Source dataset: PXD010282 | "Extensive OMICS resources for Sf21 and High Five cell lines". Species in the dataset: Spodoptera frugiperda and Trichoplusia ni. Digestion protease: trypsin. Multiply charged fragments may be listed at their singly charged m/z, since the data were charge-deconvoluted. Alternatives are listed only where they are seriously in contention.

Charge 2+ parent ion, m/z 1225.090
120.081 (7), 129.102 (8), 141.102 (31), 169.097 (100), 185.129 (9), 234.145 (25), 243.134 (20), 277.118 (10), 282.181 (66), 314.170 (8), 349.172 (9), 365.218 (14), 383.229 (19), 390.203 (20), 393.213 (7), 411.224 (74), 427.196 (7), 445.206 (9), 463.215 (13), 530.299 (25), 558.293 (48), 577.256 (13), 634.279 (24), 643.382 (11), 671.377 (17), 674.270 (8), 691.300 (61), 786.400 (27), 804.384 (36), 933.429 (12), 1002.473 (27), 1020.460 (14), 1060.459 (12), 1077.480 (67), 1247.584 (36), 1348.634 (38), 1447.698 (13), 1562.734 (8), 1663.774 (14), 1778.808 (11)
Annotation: y2 at 234.145; y3 at 349.172; y4 at 463.215; y5 at 577.256; y6 at 634.279; y7 at 691.300; y8 at 804.384; y9 at 933.429; y10 at 1020.460; y11 at 1077.480; y13 at 1247.584; y14 at 1348.634; y15 at 1447.698; y16 at 1562.734; y17 at 1663.774; y18 at 1778.808; b2 at 169.097; b3 at 282.181; b4 at 411.224; b5 at 558.293; b6 at 671.377; b7 at 786.400; b9 at 1002.473; y1-H2O at 129.102; y4-H2O at 445.206; y7-NH3 at 674.270; y11-NH3 at 1060.459; b4-H2O at 393.213; a2 at 141.102; a4 at 383.229; a5 at 530.299; a6 at 643.382; int(AL) at 185.129; int(LE) at 243.134; int(EF) at 277.118; int(ALE) at 314.170; int(LEF) at 390.203; Imm-F at 120.081
Match: PALEFLDTDVTGIGSELGGNNDSK
Estimated confidence: 99%
Competing matches: n/a
Modified residues: none; Formula: C104H165N27O41; Calculated monoisotopic mass: 2448.1656 Da; Explained intensity: 98%; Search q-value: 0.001; Protein's organism: Spodoptera frugiperda; Measured neutral mass: 2448.165 Da; Residues whose order the peaks leave open: P1-A2, G12-I13, S23-K24